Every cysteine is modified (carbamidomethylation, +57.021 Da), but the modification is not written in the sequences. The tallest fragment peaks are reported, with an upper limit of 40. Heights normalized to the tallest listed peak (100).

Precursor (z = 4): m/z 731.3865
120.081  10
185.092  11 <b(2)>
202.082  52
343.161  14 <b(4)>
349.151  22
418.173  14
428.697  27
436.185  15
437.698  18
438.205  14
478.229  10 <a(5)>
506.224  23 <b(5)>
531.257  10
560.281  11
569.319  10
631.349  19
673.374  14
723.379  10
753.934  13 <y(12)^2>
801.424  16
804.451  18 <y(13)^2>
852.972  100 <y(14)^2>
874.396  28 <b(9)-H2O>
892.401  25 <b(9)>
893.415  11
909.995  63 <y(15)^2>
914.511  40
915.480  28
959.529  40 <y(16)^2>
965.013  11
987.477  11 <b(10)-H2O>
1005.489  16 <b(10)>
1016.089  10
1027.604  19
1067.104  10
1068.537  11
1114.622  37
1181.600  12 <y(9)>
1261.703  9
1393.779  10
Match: PSSAYPSTTIVNPTIVLLQHN[+0.9840]REQQK - low, 40%; else PSSAYPSTTIVNPTIVLLQ[+0.9840]HNREQQK - very low, 20%; else PSSAYPSTTIVNPTIVLLQHNREQQ[+0.9840]K - very low, 15%; else PSSAYPSTTIVNPTIVLLQHNREQ[+0.9840]QK - very low, 10%
Protein match: Sorbin and SH3 domain-containing protein 1 (SORBS1, Q9BX66) | Residues: 297-322 | Protein's organism: Homo sapiens | Observed mass: 2921.517 Da

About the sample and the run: Species sampled: Homo sapiens. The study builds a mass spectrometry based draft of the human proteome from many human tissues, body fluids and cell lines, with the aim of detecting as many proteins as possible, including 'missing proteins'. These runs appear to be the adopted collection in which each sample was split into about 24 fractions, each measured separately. Protein digestion was performed with trypsin. Fragmentation | HCD.